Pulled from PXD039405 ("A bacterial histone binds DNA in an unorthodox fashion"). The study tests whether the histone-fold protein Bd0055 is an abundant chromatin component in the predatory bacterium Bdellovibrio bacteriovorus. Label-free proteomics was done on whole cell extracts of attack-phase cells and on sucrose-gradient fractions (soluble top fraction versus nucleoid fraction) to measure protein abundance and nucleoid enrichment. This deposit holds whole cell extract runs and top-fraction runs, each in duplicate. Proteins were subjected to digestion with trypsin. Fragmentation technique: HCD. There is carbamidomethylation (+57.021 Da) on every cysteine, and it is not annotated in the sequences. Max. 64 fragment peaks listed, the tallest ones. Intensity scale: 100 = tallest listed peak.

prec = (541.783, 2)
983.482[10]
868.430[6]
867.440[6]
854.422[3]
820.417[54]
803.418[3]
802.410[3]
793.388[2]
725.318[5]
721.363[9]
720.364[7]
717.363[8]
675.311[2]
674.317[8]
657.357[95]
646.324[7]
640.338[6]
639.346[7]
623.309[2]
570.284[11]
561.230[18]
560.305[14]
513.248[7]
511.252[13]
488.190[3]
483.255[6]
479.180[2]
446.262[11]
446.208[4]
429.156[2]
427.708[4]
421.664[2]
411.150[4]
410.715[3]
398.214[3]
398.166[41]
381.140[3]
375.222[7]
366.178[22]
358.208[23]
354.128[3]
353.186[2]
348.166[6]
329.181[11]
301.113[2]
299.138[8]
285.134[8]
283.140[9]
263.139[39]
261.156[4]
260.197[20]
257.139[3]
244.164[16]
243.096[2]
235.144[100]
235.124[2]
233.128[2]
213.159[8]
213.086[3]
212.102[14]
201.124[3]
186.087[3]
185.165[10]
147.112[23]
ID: VYYPNADLK
Probability correct: 90%
Formula: C51H75N11O15 | Calculated monoisotopic mass: 1081.5444 Da | Share of listed intensity explained: 65% | Residues the ladder does not order: none
Assignments:
a2: 235.144
y6: 657.357
y7: 820.417
int(PNAD): 398.166
b2: 263.139
y1: 147.112
y2: 260.197
y5: 560.305
int(PN): 212.102
int(PNADL): 511.252
y4: 446.262
y6^2: 329.181
y8: 983.482
int(PNA): 283.140
y3: 375.222
y6-H2O: 639.346
y6-NH3: 640.338
int(NA): 186.087
y7^2: 410.715
y7-H2O isotope: 803.418
y7-H2O: 802.410
int(NAD): 301.113